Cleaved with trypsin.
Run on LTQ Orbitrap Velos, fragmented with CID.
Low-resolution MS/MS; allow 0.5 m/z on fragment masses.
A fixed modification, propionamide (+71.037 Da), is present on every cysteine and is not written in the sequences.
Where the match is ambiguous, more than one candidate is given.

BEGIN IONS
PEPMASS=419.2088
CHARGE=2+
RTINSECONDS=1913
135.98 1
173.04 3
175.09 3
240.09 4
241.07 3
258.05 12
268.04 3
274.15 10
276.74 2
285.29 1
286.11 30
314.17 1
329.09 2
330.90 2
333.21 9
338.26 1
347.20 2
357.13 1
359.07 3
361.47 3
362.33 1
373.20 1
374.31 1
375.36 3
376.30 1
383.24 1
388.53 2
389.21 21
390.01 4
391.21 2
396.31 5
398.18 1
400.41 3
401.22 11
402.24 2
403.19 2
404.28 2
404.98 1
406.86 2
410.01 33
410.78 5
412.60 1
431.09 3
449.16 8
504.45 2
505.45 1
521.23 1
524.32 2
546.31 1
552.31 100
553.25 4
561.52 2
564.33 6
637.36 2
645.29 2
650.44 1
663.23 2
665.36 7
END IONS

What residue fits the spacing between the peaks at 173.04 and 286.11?
The residue matching the gap of 113.07 is leucine or isoleucine (L/I), residue mass 113.08.

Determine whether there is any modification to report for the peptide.
No modification to report.

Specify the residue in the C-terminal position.
Arginine [R].

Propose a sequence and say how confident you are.
DGLYDVR
Conf.: 99%
Not ruled out: none

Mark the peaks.
173.04 [b2+], 175.09 [y1+], 258.05 [a3+], 268.04 [b3-H2O+], 274.15 [y2+], 276.74 [y4++], 286.11 [b3+], 333.21 [y5++], 389.21 [y3+], 410.01 [p-H2O++], 431.09 [b4-H2O+], 449.16 [b4+], 552.31 [y4+], 553.25 [y4+ 13C], 564.33 [b5+], 645.29 [b6-H2O+], 665.36 [y5+]